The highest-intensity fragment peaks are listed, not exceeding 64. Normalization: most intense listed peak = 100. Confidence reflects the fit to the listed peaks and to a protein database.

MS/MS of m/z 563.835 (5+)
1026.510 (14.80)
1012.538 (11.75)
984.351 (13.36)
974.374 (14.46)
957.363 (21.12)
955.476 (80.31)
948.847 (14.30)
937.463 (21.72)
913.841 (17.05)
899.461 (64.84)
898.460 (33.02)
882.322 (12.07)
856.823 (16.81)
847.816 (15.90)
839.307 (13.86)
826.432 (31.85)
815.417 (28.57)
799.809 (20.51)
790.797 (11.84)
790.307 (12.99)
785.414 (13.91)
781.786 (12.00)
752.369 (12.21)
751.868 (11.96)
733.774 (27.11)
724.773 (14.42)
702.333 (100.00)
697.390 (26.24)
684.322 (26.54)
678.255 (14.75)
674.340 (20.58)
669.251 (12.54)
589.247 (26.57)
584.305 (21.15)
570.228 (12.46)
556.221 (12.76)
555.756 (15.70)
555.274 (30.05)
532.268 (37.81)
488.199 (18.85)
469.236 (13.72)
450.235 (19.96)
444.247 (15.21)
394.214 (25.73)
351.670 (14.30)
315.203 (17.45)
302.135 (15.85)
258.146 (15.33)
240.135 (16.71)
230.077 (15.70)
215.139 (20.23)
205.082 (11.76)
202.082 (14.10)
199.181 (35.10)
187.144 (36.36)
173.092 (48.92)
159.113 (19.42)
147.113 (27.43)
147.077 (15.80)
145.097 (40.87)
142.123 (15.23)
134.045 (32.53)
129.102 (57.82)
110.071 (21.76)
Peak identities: none made
Hits: no confident match
Precursor neutral mass: 2814.139 Da

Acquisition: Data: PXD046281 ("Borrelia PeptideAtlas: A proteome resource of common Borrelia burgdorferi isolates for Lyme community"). In terms of species, the sample is from Borreliella burgdorferi. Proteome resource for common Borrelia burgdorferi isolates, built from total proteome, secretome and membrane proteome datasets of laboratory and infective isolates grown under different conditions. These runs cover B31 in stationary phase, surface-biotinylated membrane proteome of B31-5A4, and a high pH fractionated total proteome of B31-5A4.